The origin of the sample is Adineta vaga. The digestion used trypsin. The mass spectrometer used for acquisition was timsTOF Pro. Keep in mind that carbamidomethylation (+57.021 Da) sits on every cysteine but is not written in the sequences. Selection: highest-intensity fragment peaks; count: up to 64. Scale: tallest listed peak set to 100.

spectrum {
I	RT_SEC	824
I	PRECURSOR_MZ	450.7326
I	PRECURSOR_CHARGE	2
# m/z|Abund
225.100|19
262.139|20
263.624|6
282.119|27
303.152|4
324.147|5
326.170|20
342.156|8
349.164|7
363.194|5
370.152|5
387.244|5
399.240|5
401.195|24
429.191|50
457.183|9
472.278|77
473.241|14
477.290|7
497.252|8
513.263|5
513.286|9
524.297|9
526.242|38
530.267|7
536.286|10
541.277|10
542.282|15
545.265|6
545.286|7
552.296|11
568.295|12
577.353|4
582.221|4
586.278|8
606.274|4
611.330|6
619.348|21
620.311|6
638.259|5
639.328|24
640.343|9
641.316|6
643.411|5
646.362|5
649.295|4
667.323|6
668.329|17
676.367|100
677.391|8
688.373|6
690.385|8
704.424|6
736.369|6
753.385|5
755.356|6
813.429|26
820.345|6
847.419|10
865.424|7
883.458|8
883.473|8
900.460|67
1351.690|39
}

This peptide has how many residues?
It contains 8 residues.

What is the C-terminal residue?
K, lysine.

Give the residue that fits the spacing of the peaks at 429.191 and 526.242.
The residue matching the gap of 97.051 is proline (P), residue mass 97.053.

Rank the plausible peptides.
SHGFPIDK (99%)

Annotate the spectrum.
m/z 225.100: b2
m/z 262.139: y2
m/z 263.624: b5^2
m/z 282.119: b3
m/z 326.170: internal PID
m/z 342.156: internal HGF
m/z 401.195: a4
m/z 429.191: b4
m/z 472.278: y4
m/z 473.241: internal FPID
m/z 526.242: b5
m/z 611.330: a6
m/z 619.348: y5
m/z 639.328: b6
m/z 676.367: y6
m/z 813.429: y7
m/z 900.460: precursor

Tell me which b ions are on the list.
b2, b3, b4, b5 and b6.

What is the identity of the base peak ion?
mz=676.367; ion=y6; description=the last 6 residues (GFPIDK), charge 1+

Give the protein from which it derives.
Uncharacterized protein (EDS130_LOCUS18839, A0A814MEP7, Adineta ricciae), residues 120 to 127; number of other genes with the same peptide: 1.

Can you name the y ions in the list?
y2, y4, y5, y6 and y7.